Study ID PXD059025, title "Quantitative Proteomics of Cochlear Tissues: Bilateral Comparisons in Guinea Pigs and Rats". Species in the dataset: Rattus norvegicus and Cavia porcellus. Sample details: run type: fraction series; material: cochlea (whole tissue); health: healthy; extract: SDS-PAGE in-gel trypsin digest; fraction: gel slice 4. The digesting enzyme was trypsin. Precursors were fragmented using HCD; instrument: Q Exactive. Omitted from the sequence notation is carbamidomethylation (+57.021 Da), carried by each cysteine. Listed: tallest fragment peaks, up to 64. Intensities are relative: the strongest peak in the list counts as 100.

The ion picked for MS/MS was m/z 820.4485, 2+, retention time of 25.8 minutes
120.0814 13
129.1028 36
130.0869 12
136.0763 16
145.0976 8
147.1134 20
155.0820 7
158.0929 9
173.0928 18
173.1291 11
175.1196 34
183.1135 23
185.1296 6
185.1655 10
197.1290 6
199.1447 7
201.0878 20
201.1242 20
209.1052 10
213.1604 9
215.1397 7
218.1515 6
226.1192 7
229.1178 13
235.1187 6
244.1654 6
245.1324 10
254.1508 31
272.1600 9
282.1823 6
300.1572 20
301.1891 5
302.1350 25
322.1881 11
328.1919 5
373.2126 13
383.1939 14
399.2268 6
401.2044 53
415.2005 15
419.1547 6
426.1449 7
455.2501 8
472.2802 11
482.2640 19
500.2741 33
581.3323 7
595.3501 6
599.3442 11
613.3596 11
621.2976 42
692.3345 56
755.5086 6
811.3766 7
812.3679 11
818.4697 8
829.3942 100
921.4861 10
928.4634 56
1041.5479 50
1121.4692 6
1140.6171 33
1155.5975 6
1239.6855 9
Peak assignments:
y1 +R 175.1196
y7 621.2976
y8 +A 692.3345
y9 +H 829.3942
y9^2 415.2005
y10 +V 928.4634
y11 +L 1041.5479
y12 +V 1140.6171
y13 +V 1239.6855
b2 +VT 201.1242
b3 +A 272.1600
b4 +E 401.2044
b5 +V 500.2741
b6 +V 599.3442
y1-NH3 158.0929
y9-H2O 811.3766
y9-NH3 812.3679
b2-H2O 183.1135
b3-H2O 254.1508
b4-H2O 383.1939
b5-H2O 482.2640
b6-H2O 581.3323
a2 173.1291
a3 244.1654
a4 373.2126
a5 472.2802
int(TA-CO) 145.0976
int(TA-H2O) 155.0820
int(TA) 173.0928
int(VL-CO) 185.1655
int(VV) 199.1447
int(AE) 201.0878
int(HA) 209.1052
int(VL) 213.1604
int(EV) 229.1178
int(AEV) 300.1572
int(TAE) 302.1350
int(AEVV) 399.2268
Best hit: VTAEVVLVHAGGGSTSR
Est. probability: 0.99
Theoretical neutral mass: 1638.8689 Da
Error: +8.2 ppm
Intensity explained: 77%
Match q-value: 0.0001
From protein: Dolichyl-diphosphooligosaccharide--protein glycosyltransferase subunit 1 (RPN1, H0V2D5)
Residues: 49-65
Observed mass: 1638.882 Da
Order taken from the database: V1-T2, G11-S16